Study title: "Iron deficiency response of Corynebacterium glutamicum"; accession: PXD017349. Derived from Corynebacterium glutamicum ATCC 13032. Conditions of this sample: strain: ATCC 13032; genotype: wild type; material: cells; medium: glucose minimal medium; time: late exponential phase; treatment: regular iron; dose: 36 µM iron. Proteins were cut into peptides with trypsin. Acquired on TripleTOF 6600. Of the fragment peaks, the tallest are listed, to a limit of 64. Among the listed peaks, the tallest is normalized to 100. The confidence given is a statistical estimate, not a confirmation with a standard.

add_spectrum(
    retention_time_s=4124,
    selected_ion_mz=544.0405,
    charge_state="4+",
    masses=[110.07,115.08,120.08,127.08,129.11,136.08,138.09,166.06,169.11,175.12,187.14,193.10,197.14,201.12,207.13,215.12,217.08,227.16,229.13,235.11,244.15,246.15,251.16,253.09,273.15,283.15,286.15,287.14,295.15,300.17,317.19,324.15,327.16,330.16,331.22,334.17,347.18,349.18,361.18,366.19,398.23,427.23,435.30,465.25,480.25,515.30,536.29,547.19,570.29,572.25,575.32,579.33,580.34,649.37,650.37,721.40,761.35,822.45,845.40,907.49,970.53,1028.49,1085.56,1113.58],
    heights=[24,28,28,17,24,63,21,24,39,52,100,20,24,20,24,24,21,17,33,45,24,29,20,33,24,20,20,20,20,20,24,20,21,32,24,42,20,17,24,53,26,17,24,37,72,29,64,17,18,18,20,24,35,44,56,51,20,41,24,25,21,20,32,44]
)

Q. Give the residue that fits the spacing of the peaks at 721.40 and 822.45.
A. Gap 101.05: threonine (T), residue mass 101.05.

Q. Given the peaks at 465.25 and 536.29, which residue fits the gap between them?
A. It works out to 71.04, which fits alanine (A) (residue mass 71.04).

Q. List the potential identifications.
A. IHDVAIIGSGPAGYTAAVYAAR
Certainty: 99%

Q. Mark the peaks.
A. 110.07 (immonium H) | 136.08 (immonium Y) | 175.12 (y_1) | 229.13 (y_2-NH3) | 246.15 (y_2) | 300.17 (y_3-NH3) | 465.25 (b_4) | 480.25 (y_4) | 536.29 (b_5) | 579.33 (y_5) | 649.37 (b_6) | 650.37 (y_6) | 721.40 (y_7) | 822.45 (y_8) | 1113.58 (y_11)